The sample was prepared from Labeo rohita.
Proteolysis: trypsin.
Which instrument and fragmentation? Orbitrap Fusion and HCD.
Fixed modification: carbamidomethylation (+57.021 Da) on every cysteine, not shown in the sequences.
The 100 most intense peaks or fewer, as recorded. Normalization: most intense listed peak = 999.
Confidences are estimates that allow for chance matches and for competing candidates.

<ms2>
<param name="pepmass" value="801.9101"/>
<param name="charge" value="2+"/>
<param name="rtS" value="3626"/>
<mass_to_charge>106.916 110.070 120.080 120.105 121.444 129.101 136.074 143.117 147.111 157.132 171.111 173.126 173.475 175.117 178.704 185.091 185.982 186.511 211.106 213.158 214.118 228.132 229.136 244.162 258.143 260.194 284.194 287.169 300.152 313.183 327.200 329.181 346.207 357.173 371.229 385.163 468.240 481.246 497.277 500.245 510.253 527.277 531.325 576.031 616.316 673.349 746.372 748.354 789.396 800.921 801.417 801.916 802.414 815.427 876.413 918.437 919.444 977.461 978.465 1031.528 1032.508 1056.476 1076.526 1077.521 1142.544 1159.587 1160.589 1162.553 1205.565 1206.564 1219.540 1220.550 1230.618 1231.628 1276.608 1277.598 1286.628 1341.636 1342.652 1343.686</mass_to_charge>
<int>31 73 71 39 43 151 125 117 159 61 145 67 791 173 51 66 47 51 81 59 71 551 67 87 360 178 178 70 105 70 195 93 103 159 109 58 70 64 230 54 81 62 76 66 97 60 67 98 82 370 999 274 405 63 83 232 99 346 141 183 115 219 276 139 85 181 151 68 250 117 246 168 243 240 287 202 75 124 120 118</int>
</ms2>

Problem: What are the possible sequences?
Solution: LNVAEVTQCEIAQK
Conf.: 99%

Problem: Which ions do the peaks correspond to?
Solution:
  129.101 y1-H2O
  147.111 y1
  211.106 b2-NH3
  228.132 b2
  229.136 b2 isotope
  258.143 y2-NH3
  300.152 internal-VAE
  313.183 internal-IAQ
  327.200 b3
  329.181 y3-NH3
  346.207 y3
  510.253 b5-NH3
  527.277 b5
  748.354 y6
  876.413 y7
  977.461 y8
  978.465 y8 isotope
  1076.526 y9
  1077.521 y9 isotope
  1205.565 y10
  1206.564 y10 isotope
  1276.608 y11
Probably co-isolated: TGVLAQLEEERDLK [z=2] - y2 260.194, y6 789.396, y7 918.437, y8 1031.528, y9 1159.587, y10 1230.618